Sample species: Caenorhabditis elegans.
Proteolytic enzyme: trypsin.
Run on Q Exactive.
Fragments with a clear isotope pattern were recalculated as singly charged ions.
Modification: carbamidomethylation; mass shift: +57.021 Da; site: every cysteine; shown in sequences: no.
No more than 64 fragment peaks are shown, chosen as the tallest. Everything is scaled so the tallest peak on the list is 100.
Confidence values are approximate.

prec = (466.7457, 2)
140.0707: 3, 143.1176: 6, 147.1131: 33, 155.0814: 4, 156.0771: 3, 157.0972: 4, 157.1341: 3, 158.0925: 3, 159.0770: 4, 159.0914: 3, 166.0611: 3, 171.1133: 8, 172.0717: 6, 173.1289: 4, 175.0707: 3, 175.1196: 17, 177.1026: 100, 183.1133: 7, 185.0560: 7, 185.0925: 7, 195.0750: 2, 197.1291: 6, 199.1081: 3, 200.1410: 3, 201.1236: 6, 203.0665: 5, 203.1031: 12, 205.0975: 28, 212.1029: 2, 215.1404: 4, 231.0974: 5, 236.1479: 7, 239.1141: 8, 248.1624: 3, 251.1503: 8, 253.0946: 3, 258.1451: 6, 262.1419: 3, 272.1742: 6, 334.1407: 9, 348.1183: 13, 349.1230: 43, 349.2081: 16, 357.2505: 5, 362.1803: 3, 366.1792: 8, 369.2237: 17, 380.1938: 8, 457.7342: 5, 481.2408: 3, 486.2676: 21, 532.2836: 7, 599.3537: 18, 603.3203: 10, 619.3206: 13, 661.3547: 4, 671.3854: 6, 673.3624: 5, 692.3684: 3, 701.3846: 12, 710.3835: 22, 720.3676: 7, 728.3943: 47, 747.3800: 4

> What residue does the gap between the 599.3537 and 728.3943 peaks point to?
The step is 129.0406; glutamate (E) has residue mass 129.0426 and matches it.

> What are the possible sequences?
GFEIHTTK [99%]

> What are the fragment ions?
147.11 [y(1)], 177.10 [a(2)], 185.09 [internal TT-H2O], 203.10 [internal TT], 205.10 [b(2)], 239.11 [internal HT], 248.16 [y(2)], 251.15 [internal IH], 334.14 [b(3)], 349.21 [y(3)], 362.18 [internal EIH-H2O], 380.19 [internal EIH], 481.24 [internal EIHT], 486.27 [y(4)], 599.35 [y(5)], 710.38 [y(6)-H2O], 728.39 [y(6)]

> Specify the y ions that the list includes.
y1, y2, y3, y4, y5 and y6.